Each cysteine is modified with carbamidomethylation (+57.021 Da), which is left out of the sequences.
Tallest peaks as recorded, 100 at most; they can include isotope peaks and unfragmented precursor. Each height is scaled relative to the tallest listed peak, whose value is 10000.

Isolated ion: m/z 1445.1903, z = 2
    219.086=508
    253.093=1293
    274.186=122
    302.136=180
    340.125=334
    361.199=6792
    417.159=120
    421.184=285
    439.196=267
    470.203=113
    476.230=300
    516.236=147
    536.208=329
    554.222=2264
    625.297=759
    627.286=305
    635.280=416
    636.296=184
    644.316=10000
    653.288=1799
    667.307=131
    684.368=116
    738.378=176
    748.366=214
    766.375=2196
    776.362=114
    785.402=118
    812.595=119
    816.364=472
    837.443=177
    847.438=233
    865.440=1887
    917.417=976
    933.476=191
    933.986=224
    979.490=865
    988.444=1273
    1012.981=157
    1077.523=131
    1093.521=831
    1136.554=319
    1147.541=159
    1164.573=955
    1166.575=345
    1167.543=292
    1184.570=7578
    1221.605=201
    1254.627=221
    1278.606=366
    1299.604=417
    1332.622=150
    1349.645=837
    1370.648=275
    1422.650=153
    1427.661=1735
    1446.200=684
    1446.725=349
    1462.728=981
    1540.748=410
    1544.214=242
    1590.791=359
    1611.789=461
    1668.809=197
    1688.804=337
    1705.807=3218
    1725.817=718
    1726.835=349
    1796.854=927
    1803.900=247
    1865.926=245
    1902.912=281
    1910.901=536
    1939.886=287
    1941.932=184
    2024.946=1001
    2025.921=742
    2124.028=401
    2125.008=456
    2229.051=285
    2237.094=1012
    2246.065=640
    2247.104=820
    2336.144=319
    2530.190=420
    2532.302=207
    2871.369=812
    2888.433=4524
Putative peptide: HDSVDVLVNNAGGALGADPVATGDPADWR
Assignment confidence: very strong
Elemental formula: C123H189N37O44 | Theoretical neutral mass: 2888.3689 Da | Precursor error: -1.0 ppm | Bond coverage: 23 of 28 | Protein's organism: Streptomyces rimosus | Measured neutral mass: 2888.366 Da
Fragment annotation: {"253.093": "b2", "302.136": "internal DSV", "340.125": "b3", "361.199": "y2", "417.159": "internal DSVD", "421.184": "b4-H2O", "439.196": "b4", "470.203": "internal PADW", "476.230": "y3", "536.208": "b5-H2O", "554.222": "b5", "625.297": "a6", "627.286": "y5-NH3", "635.280": "b6-H2O", "644.316": "y5", "653.288": "b6", "738.378": "a7", "748.366": "b7-H2O", "766.375": "b7", "816.364": "y7", "837.443": "a8", "847.438": "b8-H2O", "865.440": "b8", "917.417": "y8", "979.490": "b9", "988.444": "y9", "1012.981": "y21++", "1093.521": "b10", "1147.541": "b11-NH3", "1164.573": "b11", "1166.575": "y11-H2O", "1167.543": "y11-NH3", "1184.570": "y11", "1221.605": "b12", "1278.606": "b13", "1299.604": "y12", "1332.622": "b14-NH3", "1349.645": "b14", "1370.648": "y13", "1427.661": "y14", "1462.728": "b15", "1540.748": "y15", "1590.791": "b17", "1611.789": "y16", "1668.809": "y17", "1688.804": "b18-NH3", "1705.807": "b18", "1725.817": "y18", "1796.854": "y19", "1910.901": "y20", "2024.946": "y21", "2124.028": "y22", "2229.051": "b24-NH3", "2237.094": "y23", "2246.065": "b24", "2336.144": "y24"}

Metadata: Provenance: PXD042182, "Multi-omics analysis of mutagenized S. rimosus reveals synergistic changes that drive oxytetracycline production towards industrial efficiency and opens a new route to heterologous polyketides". The origin of the sample is Streptomyces rimosus subsp. rimosus. Peptides were produced with trypsin as the protease. MS instrument: Q Exactive HF. Peaks come from MaxQuant's processed lists, in which most multiply charged fragments are given as 1+.